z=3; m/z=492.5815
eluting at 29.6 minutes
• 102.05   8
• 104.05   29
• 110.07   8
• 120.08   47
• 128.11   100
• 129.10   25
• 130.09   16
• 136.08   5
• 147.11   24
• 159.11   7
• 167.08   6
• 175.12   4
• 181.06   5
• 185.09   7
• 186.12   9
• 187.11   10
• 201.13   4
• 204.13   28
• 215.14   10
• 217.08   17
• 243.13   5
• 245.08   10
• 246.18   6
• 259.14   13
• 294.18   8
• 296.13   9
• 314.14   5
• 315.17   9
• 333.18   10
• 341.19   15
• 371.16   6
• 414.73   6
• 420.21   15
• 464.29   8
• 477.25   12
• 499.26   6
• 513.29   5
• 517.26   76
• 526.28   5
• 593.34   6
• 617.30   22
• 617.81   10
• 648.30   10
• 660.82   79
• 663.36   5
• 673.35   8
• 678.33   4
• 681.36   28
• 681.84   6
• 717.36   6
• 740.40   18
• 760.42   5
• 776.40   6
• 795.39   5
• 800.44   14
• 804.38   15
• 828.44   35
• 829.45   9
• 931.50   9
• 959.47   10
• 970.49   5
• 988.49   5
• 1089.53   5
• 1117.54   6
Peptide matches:
- (ac)-LSNRPAFMPSEGK - 0.50
- (ac)-ISNRPAFMPSEGK - 0.50
Neutral mass: 1474.723 Da
Annotation under the best match: 128.11 (a1), 660.82 (y12^2), 517.26 (y5), 120.08 (Imm-F), 828.44 (b7), 104.05 (Imm-M), 204.13 (y2), 681.36 (b6), 129.10 (y1-H2O), 147.11 (y1), 617.30 (y11^2), 217.08 (int(SE)), 130.09 (y1-NH3), 420.21 (y4), 341.19 (b6^2), 800.44 (a7), 259.14 (y5^2), 333.18 (y3), 959.47 (b8), 187.11 (y2-NH3), 215.14 (a2), 648.30 (y6), 186.12 (y2-H2O), 296.13 (int(PSE-H2O)), 315.17 (y3-H2O), 102.05 (Imm-E), 185.09 (int(PS)), 371.16 (int(PSEG)), 414.73 (b7^2), 167.08 (int(PS-H2O)), 243.13 (b2), 663.36 (b6-H2O), 314.14 (int(PSE)), 513.29 (b4)

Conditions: Taxonomy: Homo sapiens. Peptides were produced with trypsin as the protease. The technique used to fragment the peptides was HCD.